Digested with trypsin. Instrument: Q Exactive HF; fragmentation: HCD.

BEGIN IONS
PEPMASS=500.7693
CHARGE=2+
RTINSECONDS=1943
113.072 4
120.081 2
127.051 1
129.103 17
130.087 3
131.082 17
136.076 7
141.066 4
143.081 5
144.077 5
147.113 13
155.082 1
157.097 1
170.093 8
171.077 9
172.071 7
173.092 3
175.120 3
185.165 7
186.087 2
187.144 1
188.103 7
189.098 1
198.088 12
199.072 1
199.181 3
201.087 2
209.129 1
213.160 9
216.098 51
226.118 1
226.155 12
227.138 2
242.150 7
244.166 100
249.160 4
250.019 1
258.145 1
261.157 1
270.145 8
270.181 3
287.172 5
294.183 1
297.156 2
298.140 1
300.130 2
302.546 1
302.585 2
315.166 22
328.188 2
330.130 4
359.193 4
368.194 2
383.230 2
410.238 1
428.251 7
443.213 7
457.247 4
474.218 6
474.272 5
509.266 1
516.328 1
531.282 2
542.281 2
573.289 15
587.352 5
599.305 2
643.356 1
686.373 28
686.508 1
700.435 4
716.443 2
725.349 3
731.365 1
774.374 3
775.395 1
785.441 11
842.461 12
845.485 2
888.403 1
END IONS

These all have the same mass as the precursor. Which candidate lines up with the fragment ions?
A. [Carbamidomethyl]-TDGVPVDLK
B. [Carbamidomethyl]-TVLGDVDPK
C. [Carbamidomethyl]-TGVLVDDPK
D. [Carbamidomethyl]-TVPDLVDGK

C ([Carbamidomethyl]-TGVLVDDPK). Series b and y, matched ions: 2 for A, 7 for B, 11 for C and 3 for D.

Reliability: 85%
Ions assigned: 129.103 -> y1-H2O+, 130.087 -> y1-NH3+, 131.082 -> a1+, 147.113 -> y1+, 157.097 -> GV internal, 185.165 -> VL-CO internal, 188.103 -> a2+, 198.088 -> b2-H2O+, 213.160 -> VL internal, 216.098 -> b2+, 226.155 -> y2-H2O+, 227.138 -> y2-NH3+, 244.166 -> y2+, 270.181 -> GVL internal, 287.172 -> a3+, 297.156 -> b3-H2O+, 315.166 -> b3+, 328.188 -> LVD internal, 330.130 -> VDD internal, 359.193 -> y3+, 410.238 -> b4-H2O+, 428.251 -> b4+, 443.213 -> LVDD internal, 474.218 -> y4+, 573.289 -> y5+, 686.373 -> y6+, 785.441 -> y7+, 842.461 -> y8+